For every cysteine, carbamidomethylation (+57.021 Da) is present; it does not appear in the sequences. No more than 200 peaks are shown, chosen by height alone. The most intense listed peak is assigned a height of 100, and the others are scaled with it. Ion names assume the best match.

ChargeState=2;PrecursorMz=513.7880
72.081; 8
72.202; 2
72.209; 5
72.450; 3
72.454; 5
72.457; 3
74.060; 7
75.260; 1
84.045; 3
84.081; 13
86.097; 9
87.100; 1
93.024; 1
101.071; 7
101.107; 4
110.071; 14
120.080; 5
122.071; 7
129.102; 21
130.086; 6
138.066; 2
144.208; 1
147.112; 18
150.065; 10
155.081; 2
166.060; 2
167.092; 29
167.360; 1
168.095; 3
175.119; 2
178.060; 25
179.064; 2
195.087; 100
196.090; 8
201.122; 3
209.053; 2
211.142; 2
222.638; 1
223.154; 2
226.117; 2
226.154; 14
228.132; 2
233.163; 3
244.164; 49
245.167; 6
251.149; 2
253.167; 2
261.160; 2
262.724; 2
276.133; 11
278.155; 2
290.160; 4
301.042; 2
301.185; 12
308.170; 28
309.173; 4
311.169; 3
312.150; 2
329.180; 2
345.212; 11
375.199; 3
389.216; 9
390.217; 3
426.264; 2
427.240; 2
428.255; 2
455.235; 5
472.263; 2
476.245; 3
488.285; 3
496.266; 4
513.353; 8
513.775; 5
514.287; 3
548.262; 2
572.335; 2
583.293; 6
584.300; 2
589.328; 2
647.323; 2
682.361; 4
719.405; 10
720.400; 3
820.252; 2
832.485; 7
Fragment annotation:
ion	m/z
y1	147.112
y2	244.164
y3	345.212
y5	572.335
y6	719.405
y7	832.485
b2	195.087
b3	308.170
b4	455.235
b5	583.293
b6	682.361
y1-H2O	129.102
y1-NH3	130.086
y2-H2O	226.154
y4-H2O	426.264
y5-NH3++	278.155
b3-H2O	290.160
a2	167.092
a4	427.240
internal VT	201.122
internal HL-CO	223.154
internal QV	228.132
internal LF-CO	233.163
internal HL	251.149
internal LF	261.160
internal FQ	276.133
internal QVT-H2O	311.169
internal QVT	329.180
internal FQV	375.199
internal LFQ	389.216
internal FQVT	476.245
internal LFQV	488.285
immonium V	72.081
immonium T	74.060
immonium Q-NH3	84.045
immonium K-NH3	84.081
immonium L/I	86.097
immonium Q	101.071
immonium K	101.107
immonium H	110.071
immonium F	120.080
immonium L/I isotope	87.100
a2 isotope	168.095
b2 isotope	196.090
y2 isotope	245.167
b3 isotope	309.173
internal LFQ isotope	390.217
b5 isotope	584.300
Best match: GHLFQVTPK
Assignment confidence: near certain
Chemical formula: C48H75N13O12; Calculated monoisotopic mass: 1025.5658 Da; Intensity explained: 77%; Source protein: Uncharacterized protein (NITMOv2_2235, A0A0K2GCG4); Protein positions: 109-117; Taxon: Nitrospira moscoviensis; Order not fixed by the main ion series: G1-H2

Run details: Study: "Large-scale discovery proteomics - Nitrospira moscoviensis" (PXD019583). The sample material stems from Nitrospira moscoviensis. Conditions of this sample: run type: fraction series; strain: M-1; genome: NZ_CP011801.1; material: cells; medium: NOB mineral salts medium with nitrite; setting: membrane bioreactor, steady state; extract: soluble protein fraction, high pH reversed-phase fractionated; fraction: high pH fraction 4. Cleavage enzyme: trypsin. Instrument | Q Exactive.